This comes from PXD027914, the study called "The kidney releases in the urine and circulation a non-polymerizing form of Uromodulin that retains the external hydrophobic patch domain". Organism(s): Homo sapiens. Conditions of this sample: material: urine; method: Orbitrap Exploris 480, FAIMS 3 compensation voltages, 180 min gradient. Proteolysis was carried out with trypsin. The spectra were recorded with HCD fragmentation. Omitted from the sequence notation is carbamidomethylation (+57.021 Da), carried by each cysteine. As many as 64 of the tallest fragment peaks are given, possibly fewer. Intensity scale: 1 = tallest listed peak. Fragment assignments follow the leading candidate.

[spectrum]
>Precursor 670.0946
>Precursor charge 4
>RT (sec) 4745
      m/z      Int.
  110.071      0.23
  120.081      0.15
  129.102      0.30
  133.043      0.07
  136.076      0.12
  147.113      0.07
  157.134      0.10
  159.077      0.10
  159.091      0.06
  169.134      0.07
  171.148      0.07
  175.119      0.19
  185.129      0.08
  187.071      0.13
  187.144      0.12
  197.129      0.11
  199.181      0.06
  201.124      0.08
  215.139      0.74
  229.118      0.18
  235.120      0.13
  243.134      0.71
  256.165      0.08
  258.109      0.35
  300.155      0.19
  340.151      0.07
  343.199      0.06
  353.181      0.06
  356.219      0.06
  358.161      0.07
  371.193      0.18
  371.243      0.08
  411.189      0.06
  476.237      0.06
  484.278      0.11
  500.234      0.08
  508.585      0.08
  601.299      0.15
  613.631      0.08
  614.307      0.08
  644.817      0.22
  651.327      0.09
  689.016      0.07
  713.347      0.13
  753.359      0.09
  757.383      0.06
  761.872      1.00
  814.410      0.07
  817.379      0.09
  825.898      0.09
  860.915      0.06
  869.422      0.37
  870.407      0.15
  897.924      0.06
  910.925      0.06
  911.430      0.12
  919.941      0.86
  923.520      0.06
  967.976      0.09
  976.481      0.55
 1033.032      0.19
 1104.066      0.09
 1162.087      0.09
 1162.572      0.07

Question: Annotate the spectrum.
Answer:
y1 +R: 175.119
y3 +PV: 371.243
y10 2+: 601.299
y11 2+ +S: 644.817
y12 2+ +H: 713.347
y13 2+ +P: 761.872
y14 2+ +Q: 825.898
y15 2+ +S: 869.422
y16 2+ +T: 919.941
y16 3+: 613.631
y17 2+ +L: 976.481
y17 3+: 651.327
y18 2+ +L: 1033.032
y18 3+: 689.016
y20 2+ +AA: 1104.066
b2 +IE: 243.134
b3 +I: 356.219
y7-NH3: 814.410
y13-NH3 2+: 753.359
y14-NH3 2+: 817.379
y15-NH3 2+: 860.915
y16-H2O 2+: 910.925
y16-NH3 2+: 911.430
y17-NH3 2+: 967.976
a2: 215.139
int(AL-CO): 157.134
int(DA-CO): 159.077
int(PV-CO): 169.134
int(AL): 185.129
int(DA): 187.071
int(PV): 197.129
int(ID-CO): 201.124
int(ID): 229.118
int(PH): 235.120
int(AAL): 256.165
int(DAA): 258.109
int(IDA): 300.155
int(EID-H2O): 340.151
int(EID): 358.161
int(IDAA): 371.193
imm H: 110.071
imm C(cam): 133.043

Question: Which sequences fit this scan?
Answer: IEIDAALLTSQPHSPLCSGCRPVR
Confidence: 99%

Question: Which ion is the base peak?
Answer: The ion y13 2+ gives the peak at m/z 761.872; it corresponds to the last 13 residues (PHSPLCSGCRPVR), charge 2+.

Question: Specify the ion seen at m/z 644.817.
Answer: The m/z 644.817 peak is y11 2+, meaning the last 11 residues (SPLCSGCRPVR), charge 2+.

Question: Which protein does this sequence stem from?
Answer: Pappalysin-2 (PAPPA2, Q9BXP8), residues 1029 to 1052.

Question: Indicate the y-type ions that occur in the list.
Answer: y1, y3, y10, y11, y12, y13, y14, y15, y16, y17, y18 and y20.